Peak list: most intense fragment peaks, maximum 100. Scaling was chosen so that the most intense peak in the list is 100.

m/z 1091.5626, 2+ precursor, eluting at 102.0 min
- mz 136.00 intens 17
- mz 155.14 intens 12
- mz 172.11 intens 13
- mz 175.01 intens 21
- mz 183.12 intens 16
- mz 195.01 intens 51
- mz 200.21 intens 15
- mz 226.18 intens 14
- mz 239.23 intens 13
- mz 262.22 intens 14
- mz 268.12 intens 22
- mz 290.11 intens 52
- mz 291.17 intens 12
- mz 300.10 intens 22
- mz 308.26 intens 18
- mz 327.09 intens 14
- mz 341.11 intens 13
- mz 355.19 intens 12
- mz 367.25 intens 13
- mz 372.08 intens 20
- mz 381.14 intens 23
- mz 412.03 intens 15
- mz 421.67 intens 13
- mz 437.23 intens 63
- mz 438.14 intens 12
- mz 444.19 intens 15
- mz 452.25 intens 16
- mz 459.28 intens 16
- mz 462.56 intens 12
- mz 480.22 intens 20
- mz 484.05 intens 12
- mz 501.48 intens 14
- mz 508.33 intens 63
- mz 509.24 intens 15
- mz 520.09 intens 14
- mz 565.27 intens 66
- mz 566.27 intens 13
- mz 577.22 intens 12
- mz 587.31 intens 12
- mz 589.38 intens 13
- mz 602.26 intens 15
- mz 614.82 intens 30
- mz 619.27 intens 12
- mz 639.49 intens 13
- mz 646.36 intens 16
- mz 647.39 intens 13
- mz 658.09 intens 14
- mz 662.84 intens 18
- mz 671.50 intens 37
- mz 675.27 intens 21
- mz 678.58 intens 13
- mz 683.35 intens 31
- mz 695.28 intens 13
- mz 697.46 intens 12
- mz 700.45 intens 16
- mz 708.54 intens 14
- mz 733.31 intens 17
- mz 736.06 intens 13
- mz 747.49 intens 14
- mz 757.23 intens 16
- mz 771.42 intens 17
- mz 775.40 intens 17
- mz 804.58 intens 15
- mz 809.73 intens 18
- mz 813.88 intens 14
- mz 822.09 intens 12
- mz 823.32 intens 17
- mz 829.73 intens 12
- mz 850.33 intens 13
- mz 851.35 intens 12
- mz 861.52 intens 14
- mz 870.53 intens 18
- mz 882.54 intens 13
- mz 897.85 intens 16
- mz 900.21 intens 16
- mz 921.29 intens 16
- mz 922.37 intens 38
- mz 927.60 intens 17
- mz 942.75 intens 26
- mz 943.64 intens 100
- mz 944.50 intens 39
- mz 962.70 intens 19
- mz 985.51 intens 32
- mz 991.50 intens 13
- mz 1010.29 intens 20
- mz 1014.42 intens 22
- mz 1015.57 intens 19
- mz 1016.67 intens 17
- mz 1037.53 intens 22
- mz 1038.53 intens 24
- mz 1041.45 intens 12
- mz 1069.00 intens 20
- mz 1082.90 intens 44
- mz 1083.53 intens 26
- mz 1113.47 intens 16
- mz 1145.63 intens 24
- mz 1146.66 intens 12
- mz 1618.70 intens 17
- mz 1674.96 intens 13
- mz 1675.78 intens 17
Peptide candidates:
  HGLEAGPLFDMAPYPINAIR, probability 99%
Calculated mass: 2181.1041 Da; Precursor mass error: +3.0 ppm; Share of listed intensity explained: 41%; Neutral mass: 2181.111 Da; Order taken from the database: H1-G2, P7-L8, P13-Y14, P15-I19
Peak identities: 136.00: imm(Y), 175.01: y1, 195.01: b2, 290.11: b3-H2O, 308.26: b3, 437.23: b4, 438.14: b4 isotope, 480.22: a5, 508.33: b5, 509.24: b5 isotope, 565.27: b6, 566.27: b6 isotope, 683.35: y6, 747.49: a8, 775.40: b8, 922.37: b9, 943.64: y8, 944.50: y8 isotope, 985.51: y18-H2O²⁺, 1014.42: y9, 1037.53: b10, 1082.90: precursor-H2O²⁺, 1145.63: y10, 1146.66: y10 isotope, 1674.96: y15, 1675.78: y15 isotope

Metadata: Species listed for the study: Rhizobium sp. Leaf68 and Sphingomonas sp. Leaf257. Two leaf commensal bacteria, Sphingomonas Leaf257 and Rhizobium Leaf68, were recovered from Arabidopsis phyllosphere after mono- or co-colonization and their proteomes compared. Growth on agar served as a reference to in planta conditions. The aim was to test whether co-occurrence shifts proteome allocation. Digest: trypsin. The fragmentation method was HCD, and the measurements were made on Orbitrap Fusion. Fragment m/z values are accurate only to about 0.5.